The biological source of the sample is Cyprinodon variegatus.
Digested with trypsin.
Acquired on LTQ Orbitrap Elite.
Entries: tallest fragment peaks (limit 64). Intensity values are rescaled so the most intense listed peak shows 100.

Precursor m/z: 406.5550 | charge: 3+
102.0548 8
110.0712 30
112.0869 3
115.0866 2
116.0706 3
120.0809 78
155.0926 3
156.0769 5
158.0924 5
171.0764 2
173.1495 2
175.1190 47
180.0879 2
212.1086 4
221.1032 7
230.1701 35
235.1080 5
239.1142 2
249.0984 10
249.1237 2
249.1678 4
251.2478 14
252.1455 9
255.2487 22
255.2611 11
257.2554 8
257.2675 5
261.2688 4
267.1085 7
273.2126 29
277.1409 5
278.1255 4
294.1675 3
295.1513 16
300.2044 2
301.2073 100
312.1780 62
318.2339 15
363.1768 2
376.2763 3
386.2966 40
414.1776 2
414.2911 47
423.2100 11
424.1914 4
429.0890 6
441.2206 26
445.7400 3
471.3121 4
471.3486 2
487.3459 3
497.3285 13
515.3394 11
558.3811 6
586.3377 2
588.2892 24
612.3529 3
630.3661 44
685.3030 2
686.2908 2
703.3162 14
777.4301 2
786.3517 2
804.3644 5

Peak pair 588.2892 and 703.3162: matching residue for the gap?
A difference of 115.0270 is observed; it matches aspartate (D), residue mass 115.0269.

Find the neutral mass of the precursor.
Take the m/z, subtract 1.00728, multiply what remains by 3, and you get 1216.643 Da.

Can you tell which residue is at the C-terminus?
R = arginine.

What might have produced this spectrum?
1. [TMT6plex]-AITDFEHR, confident, 99%

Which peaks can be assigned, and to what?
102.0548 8 immonium E
110.0712 30 immonium H
112.0869 3 immonium R-NH3
115.0866 2 unassigned
116.0706 3 unassigned
120.0809 78 immonium F
155.0926 3 unassigned
156.0769 5 unassigned
158.0924 5 y1-NH3
171.0764 2 unassigned
173.1495 2 unassigned
175.1190 47 y1
180.0879 2 unassigned
212.1086 4 y3-H2O++
221.1032 7 unassigned
230.1701 35 tag ion
235.1080 5 y5+++
239.1142 2 int. EH-CO
249.0984 10 int. EH-H2O
249.1237 2 unassigned
249.1678 4 unassigned
251.2478 14 unassigned
252.1455 9 unassigned
255.2487 22 unassigned
255.2611 11 unassigned
257.2554 8 unassigned
257.2675 5 unassigned
261.2688 4 unassigned
267.1085 7 int. EH
273.2126 29 a1
277.1409 5 unassigned
278.1255 4 unassigned
294.1675 3 y2-H2O
295.1513 16 y2-NH3
300.2044 2 unassigned
301.2073 100 b1
312.1780 62 y2
318.2339 15 unassigned
363.1768 2 unassigned
376.2763 3 unassigned
386.2966 40 a2
414.1776 2 int. FEH
414.2911 47 b2
423.2100 11 y3-H2O
424.1914 4 y3-NH3
429.0890 6 unassigned
441.2206 26 y3
445.7400 3 unassigned
471.3121 4 unassigned
471.3486 2 unassigned
487.3459 3 a3
497.3285 13 b3-H2O
515.3394 11 b3
558.3811 6 unassigned
586.3377 2 unassigned
588.2892 24 y4
612.3529 3 b4-H2O
630.3661 44 b4
685.3030 2 y5-H2O
686.2908 2 y5-NH3
703.3162 14 y5
777.4301 2 b5
786.3517 2 y6-H2O
804.3644 5 y6